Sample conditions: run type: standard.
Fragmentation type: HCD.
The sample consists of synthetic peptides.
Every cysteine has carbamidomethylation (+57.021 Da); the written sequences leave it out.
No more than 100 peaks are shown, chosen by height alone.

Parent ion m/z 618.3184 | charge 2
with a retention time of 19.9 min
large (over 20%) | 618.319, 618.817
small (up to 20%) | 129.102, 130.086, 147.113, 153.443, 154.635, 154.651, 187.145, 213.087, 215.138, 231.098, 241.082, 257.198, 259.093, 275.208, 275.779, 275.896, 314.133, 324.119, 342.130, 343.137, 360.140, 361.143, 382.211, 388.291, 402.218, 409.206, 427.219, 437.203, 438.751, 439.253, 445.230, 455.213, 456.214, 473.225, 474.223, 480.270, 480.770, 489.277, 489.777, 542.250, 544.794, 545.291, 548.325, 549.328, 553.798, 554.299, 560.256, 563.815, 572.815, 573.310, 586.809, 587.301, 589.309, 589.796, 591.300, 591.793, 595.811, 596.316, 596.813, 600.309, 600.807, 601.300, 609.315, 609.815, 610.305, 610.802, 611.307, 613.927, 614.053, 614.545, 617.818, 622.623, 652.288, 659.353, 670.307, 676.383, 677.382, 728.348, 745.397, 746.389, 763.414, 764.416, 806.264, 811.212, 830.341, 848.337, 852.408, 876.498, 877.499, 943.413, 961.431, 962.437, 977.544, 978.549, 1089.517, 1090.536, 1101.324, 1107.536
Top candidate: EETISQCLKK - very strong, 99%
Modifications: only the fixed ones | Chemical formula: C51H90N14O19S | Monoisotopic mass: 1234.6227 Da | Neutral mass: 1234.622 Da | Order not shown by the fragments: none
Labelled peaks:
mz,ion
618.319,precursor^2+
618.817,precursor^2+ isotope
609.315,precursor-18^2+
609.815,precursor-18^2+ isotope
763.414,y6
489.277,y8^2+
977.544,y8
489.777,y8^2+ isotope
259.093,b2
147.113,y1
360.140,b3
553.798,y9^2+
342.130,b3-18
876.498,y7
764.416,y6 isotope
455.213,b4-18
231.098,a2
275.208,y2
241.082,b2-18
676.383,y5
978.549,y8 isotope
548.325,y4
129.102,y1-18
554.299,y9^2+ isotope
877.499,y7 isotope
1089.517,b9
438.751,y7^2+
473.225,b4
480.270,y8-18^2+
542.250,b5-18
130.086,y1-17
187.145,int(TI-28)
445.230,a4
544.794,y9-18^2+
830.341,b7-18
943.413,b8-18
560.256,b5
961.431,b8
456.214,b4-18 isotope
677.382,y5 isotope
746.389,y6-17
388.291,y3
545.291,y9-18^2+ isotope
480.770,y8-18^2+ isotope
361.143,b3 isotope
745.397,y6-18
659.353,y5-17
549.328,y4 isotope
402.218,int(CLK)
382.211,y6^2+
257.198,y2-18
439.253,y7^2+ isotope
343.137,b3-18 isotope
962.437,b8 isotope
215.138,int(TI)
670.307,b6-18